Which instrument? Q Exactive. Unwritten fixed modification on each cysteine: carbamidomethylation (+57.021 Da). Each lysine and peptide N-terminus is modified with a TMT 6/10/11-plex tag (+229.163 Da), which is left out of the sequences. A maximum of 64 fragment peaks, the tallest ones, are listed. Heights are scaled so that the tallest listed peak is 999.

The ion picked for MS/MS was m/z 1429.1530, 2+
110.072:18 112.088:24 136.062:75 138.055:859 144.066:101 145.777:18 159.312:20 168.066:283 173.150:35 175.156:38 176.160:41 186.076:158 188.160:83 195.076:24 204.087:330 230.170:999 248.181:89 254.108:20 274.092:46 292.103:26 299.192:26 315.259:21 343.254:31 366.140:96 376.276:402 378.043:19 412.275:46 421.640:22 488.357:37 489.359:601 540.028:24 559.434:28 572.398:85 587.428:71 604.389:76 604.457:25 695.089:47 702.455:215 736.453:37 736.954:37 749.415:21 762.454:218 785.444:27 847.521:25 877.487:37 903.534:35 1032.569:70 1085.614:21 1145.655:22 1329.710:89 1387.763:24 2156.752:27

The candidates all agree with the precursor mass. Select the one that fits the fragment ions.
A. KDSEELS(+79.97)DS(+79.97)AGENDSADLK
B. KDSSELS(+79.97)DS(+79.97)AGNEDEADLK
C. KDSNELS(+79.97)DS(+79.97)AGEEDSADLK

C, i.e. KDSNELS(+79.97)DS(+79.97)AGEEDSADLK.

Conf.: confident, 99%
Identified fragments:
intact tag 230.170
y1 376.276
y2 489.359
a1 559.434
b1 587.428
y3 604.389
b2 702.455
y5 762.454
y6 877.487
b4 903.534
b5 1032.569
b6 1145.655
b8-H3PO4 1329.710